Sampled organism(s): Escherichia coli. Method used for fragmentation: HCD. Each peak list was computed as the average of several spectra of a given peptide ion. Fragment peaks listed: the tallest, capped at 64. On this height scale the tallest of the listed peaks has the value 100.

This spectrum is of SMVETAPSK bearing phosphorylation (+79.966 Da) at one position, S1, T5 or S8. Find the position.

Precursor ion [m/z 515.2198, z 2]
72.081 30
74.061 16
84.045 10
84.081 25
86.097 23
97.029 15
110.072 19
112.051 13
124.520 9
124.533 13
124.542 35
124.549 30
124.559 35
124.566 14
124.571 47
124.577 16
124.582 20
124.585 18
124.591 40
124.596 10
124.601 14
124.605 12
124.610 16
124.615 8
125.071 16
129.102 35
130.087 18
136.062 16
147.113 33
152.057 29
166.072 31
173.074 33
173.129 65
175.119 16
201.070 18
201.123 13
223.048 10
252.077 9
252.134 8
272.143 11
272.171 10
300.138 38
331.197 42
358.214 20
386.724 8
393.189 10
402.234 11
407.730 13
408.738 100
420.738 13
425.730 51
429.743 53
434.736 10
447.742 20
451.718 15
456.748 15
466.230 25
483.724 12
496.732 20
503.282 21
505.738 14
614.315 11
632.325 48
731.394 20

The modified site is S1, giving S(ph)MVETAPSK. There is a fit between y5 at 503.282, y6 at 632.325 and y7 at 731.394 and S1, and none between y5 at 503.282, y6 at 632.325 and y7 at 731.394 and T5. The ions y3 at 331.197, y5 at 503.282 and y6 at 632.325 fit S1 and not S8.

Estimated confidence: 99%
Matched peaks: 72.081 V immonium; 74.061 T immonium; 84.045 E-H2O immonium; 84.081 K-NH3 immonium; 129.102 y1-H2O; 130.087 y1-NH3; 147.113 y1; 201.070 b2-H3PO4; 300.138 b3-H3PO4; 331.197 y3; 402.234 y4; 466.230 parent-H3PO4++; 503.282 y5; 614.315 y6-H2O; 632.325 y6; 731.394 y7